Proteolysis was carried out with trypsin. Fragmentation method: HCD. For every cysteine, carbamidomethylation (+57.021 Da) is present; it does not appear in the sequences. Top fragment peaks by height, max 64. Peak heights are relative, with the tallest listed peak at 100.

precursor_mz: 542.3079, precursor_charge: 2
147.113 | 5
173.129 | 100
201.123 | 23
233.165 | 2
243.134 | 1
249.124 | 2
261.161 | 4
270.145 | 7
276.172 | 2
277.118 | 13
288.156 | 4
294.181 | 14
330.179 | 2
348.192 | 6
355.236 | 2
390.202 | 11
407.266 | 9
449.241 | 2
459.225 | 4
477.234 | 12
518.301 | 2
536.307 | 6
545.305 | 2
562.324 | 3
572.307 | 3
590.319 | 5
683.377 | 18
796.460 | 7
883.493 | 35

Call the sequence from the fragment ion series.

Precursor neutral mass is 1082.601 Da (m/z 542.3079, charge state 2+).

Starting from water plus a proton (19.018), the y series reads from the C-terminus:
y1 147.113: +128.095 = K
y2 294.181: +147.068 = F
y3 407.266: +113.085 = L/I
y4 536.307: +129.041 = E
y5 683.377: +147.070 = F
y6 796.460: +113.083 = L/I
y7 883.493: +87.033 = S
Step from the last y ion to MH+: 200.12 = a gap that may be L/I + S, or T + V (this step gives no order)

b fragments, read from the N-terminus, starting with one proton (1.007):
b2 201.123: +200.116 = a gap that may be L/I + S, or T + V (this step gives no order)
b3 288.156: +87.033 = S

The steps fix [200.116 Da]SLFELFK, where a mass stands for residues that they leave open. Any L could be I.

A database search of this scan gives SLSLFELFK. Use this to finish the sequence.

200.116: SL, 200.116 by calculation
The peptide's calculated mass is 1082.601 Da.

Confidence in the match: confident
What each peak is: 147.113 is y1; 173.129 is a2; 201.123 is b2; 233.165 is internal LF-CO; 243.134 is internal EL; 249.124 is internal FE-CO; 261.161 is internal LF; 270.145 is b3-H2O; 276.172 is y2-H2O; 277.118 is internal FE; 288.156 is b3; 294.181 is y2; 330.179 is internal SLF-H2O; 348.192 is internal SLF; 390.202 is internal LFE; 407.266 is y3; 477.234 is internal SLFE; 518.301 is y4-H2O; 536.307 is y4; 683.377 is y5; 796.460 is y6; 883.493 is y7